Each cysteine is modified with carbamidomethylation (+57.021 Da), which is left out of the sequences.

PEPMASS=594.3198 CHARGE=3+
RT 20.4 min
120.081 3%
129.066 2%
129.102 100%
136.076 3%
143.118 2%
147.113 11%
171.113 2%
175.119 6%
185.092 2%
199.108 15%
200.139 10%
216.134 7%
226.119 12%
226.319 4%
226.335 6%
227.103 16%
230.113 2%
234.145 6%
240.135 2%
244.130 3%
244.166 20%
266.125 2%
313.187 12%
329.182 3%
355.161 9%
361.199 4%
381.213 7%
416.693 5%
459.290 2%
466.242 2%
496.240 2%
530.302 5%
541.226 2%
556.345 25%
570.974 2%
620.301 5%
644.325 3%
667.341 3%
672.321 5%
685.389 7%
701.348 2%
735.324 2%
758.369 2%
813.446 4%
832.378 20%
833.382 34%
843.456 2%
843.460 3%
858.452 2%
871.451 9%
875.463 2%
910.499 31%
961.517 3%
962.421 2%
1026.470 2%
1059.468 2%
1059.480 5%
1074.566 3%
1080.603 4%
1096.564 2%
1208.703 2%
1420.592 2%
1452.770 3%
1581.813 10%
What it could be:
1) AKEEDKGLPQEPSKPK	near certain, 99%
Modified residues: none; Elemental formula: C77H129N21O27; Calculated monoisotopic mass: 1779.9367 Da; Explained intensity: 54%; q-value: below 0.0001; Organism: Rattus norvegicus; Observed mass: 1779.938 Da; Order not fixed by the main ion series: A1-K2, E4-D5, S13-K14
Interpreted peaks:
147.11,y1
244.17,y2
459.29,y4
556.35,y5
685.39,y6
813.45,y7
910.50,y8
1080.60,y10
1208.70,y11
1452.77,y13
1581.81,y14
200.14,b2
329.18,b3
701.35,b6
758.37,b7
871.45,b8
1096.56,b10
129.10,y1-H2O
843.46,a8
313.19,int. PSK
667.34,int. PQEPSK
Likely also present: GAPEPDTQESR/2 at m/z 593.77, with b2 129.07, y1 175.12, b3 226.12, b4 355.16, y5 620.30, y6 735.32, y7 832.38

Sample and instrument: Source species: Rattus norvegicus. The protein sample was treated with trypsin for digestion. Which instrument? Orbitrap Exploris 480.